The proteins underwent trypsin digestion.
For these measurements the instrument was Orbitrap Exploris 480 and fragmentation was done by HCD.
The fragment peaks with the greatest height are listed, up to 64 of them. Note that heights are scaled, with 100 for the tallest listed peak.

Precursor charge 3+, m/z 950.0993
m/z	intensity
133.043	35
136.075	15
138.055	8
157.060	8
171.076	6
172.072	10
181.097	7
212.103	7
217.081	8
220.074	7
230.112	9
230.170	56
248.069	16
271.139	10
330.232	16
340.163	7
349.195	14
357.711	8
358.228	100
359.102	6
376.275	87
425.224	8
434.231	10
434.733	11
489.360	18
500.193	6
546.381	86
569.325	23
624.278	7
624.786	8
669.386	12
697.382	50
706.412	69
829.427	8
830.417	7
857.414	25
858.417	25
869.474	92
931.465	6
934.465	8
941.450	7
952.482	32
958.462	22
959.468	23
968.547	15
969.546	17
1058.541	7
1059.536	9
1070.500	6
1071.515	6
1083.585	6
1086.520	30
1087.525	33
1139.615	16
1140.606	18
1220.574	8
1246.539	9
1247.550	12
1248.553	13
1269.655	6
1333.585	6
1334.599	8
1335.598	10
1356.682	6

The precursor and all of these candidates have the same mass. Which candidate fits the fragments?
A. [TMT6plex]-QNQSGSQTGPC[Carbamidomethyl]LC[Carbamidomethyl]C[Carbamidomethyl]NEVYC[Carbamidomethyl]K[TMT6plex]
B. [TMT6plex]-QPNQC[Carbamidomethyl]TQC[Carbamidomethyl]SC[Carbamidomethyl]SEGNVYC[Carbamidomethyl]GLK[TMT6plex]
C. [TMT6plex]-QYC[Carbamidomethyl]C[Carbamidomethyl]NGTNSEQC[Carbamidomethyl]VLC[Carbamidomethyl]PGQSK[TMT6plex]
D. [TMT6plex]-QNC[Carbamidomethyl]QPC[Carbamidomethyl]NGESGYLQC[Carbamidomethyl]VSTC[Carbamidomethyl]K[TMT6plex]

B; [TMT6plex]-QPNQC[Carbamidomethyl]TQC[Carbamidomethyl]SC[Carbamidomethyl]SEGNVYC[Carbamidomethyl]GLK[TMT6plex]. For the b and y ions, the match counts are 3 for A, 15 for B, 2 for C and 3 for D.

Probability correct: 99%
Fragment assignments: imm. C(cam) 133.043, imm. Y 136.075, int GN 172.072, int PN 212.103, int SE 217.081, int C[Carbamidomethyl]S-CO 220.074, int TQ 230.112, cleaved tag 230.170, int C[Carbamidomethyl]S 248.069, int GNV 271.139, a1+ 330.232, int PNQ 340.163, b1+ 358.228, y1+ 376.275, y2+ 489.360, int PNQC[Carbamidomethyl] 500.193, y3+ 546.381, b3+ 569.325, a4+ 669.386, b4+ 697.382, y4+ 706.412, b5+ 857.414, b5+ iso1 858.417, y5+ 869.474, b6+ 958.462, b6+ iso1 959.468, y6+ 968.547, y6+ iso1 969.546, b7+ 1086.520, b7+ iso1 1087.525, y8+ 1139.615, b8+ 1246.539, b8+ iso1 1247.550, b8+ iso2 1248.553, b9+ 1333.585, b9+ iso1 1334.599, b9+ iso2 1335.598